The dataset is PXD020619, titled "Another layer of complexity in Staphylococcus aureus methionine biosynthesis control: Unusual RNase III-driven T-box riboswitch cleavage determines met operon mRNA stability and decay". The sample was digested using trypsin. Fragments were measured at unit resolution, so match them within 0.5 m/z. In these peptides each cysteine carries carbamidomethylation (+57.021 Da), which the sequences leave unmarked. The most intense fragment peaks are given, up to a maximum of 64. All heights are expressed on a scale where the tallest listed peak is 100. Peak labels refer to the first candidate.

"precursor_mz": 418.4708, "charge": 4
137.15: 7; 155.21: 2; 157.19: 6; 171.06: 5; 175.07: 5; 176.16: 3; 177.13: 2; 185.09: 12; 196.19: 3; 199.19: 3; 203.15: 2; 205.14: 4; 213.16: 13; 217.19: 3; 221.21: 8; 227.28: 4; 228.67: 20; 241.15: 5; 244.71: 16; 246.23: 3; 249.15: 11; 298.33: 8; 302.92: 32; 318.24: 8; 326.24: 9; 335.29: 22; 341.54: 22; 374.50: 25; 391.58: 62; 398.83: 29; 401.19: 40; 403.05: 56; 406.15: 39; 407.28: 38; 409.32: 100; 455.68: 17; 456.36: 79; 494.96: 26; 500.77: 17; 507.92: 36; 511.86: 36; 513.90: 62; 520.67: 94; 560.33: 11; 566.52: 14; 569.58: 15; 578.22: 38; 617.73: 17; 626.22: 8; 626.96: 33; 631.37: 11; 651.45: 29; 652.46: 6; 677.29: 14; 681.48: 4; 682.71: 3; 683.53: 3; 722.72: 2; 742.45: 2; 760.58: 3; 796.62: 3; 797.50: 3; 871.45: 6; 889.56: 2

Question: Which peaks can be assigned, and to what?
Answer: y1 +K[Label:13C(6)15N(2)] = 155.21 | y6^2 = 335.29 | y7^2 +I = 391.58 | y8^2 +E = 456.36 | y9^2 +E = 520.67 | y10^2 +D = 578.22 | y11^2 +P = 626.96 | y12^2 +T = 677.29 | b2 +IG = 171.06 | b3 +F = 318.24 | b6 +TPD = 631.37 | b8 +EE = 889.56 | y1-H2O = 137.15 | y6-H2O = 651.45 | b4-H2O = 401.19 | b8-H2O = 871.45

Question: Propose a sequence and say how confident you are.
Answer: IGFTPDEEIGR[Label:13C(6)15N(4)]GPHK[Label:13C(6)15N(2)]
Probability correct: 0.99

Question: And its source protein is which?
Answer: Peptidase T (pepT, A6QF52), residues 168 to 182.

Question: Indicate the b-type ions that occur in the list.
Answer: b2, b3, b6 and b8.

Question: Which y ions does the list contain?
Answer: y1, y6, y7, y8, y9, y10, y11 and y12.

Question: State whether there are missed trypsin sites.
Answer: None were missed.